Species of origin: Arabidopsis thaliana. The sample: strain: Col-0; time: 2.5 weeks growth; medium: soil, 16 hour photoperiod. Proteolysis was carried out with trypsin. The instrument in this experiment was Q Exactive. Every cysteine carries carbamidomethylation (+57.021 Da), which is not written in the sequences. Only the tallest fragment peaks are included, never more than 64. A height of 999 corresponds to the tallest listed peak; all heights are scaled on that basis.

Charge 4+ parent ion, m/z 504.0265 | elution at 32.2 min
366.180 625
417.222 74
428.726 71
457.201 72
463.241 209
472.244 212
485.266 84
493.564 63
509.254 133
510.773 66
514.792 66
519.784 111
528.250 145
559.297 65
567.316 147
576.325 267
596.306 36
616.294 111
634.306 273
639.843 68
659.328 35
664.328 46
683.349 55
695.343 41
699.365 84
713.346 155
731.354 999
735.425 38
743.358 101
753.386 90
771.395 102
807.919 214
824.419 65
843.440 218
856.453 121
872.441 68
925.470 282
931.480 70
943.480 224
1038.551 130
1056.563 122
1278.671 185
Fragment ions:
m/z 366.180: y_7(2+)
m/z 485.266: b_9(2+)
m/z 576.325: b_11-H2O(2+)
m/z 596.306: y_17(3+)
m/z 616.294: y_6-H2O
m/z 634.306: y_6
m/z 639.843: y_12(2+)
m/z 699.365: y_13-H2O(2+)
m/z 713.346: y_7-H2O
m/z 731.354: y_7
m/z 735.425: b_7
m/z 807.919: y_15(2+)
m/z 843.440: y_16(2+)
m/z 925.470: b_18-NH3(2+)
m/z 931.480: y_9
m/z 1278.671: y_12
Proposed peptide: ILTAAQHPHLSIPETEAGK 90%
Molecular formula: C89H145N25O28
Share of listed intensity explained: 58%
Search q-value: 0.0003
Measured neutral mass: 2012.077 Da